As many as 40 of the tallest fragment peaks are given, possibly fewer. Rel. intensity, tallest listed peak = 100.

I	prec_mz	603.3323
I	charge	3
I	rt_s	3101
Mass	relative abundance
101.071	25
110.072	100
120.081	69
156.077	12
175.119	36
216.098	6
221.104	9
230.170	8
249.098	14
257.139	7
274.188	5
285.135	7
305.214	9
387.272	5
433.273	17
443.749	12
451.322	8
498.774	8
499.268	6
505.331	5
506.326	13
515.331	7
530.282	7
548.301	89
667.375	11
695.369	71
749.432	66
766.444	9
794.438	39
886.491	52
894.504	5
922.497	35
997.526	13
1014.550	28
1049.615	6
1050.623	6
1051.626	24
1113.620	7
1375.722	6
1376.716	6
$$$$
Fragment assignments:
  101.071 immonium Q
  110.072 immonium H
  120.081 immonium F
  175.119 y1
  216.098 internal SQ
  257.139 internal HF-CO
  274.188 y2
  285.135 internal HF
  305.214 tag ion
  387.272 y3
  433.273 b1
  443.749 y7²⁺
  498.774 y8-H2O²⁺
  499.268 y8-NH3²⁺
  515.331 y4
  530.282 b6²⁺
  548.301 b2
  667.375 a3
  695.369 b3
  749.432 y6
  766.444 a4
  794.438 b4
  886.491 y7
  894.504 a5
  922.497 b5
  997.526 y8-NH3
  1014.550 y8
  1113.620 y9
  1375.722 y11
  1376.716 y11 13C
First choice: (+304.21)-QDFVQHFSQIVR
Confidence: 0.99
Close rivals: none
Modifications: a TMTpro tag on the N-terminus; Formula: C76[13C]7H127N21[15N]2O22; Mass error: +2.7 ppm; Share of listed intensity explained: 88%; Protein match: Farnesyl pyrophosphate synthase (FDPS, P14324); Measured neutral mass: 1806.975 Da; Order taken from the database: F7-S8

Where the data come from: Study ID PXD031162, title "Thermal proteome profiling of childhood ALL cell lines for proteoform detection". Sample source (organism): Homo sapiens. Thermal proteome profiling of 20 childhood B cell precursor acute lymphoblastic leukemia cell lines was used to detect functional proteoform groups from peptide melting curves and to link proteoform thermal stability to drug sensitivity. Each TMTpro 16-plex set combines eight heating temperatures (41–63 °C) of two cell lines and was deeply fractionated by HiRIEF before LC-MS/MS. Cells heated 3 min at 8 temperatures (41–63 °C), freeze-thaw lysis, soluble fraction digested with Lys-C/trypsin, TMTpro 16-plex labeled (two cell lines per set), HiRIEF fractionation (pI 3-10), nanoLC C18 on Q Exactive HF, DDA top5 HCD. The sample: material: cells; health: childhood B cell precursor acute lymphoblastic leukemia; extract: soluble protein after heat treatment; fraction: 55. The digesting enzyme was trypsin. The spectra come from Q Exactive HF, and fragmentation was by HCD.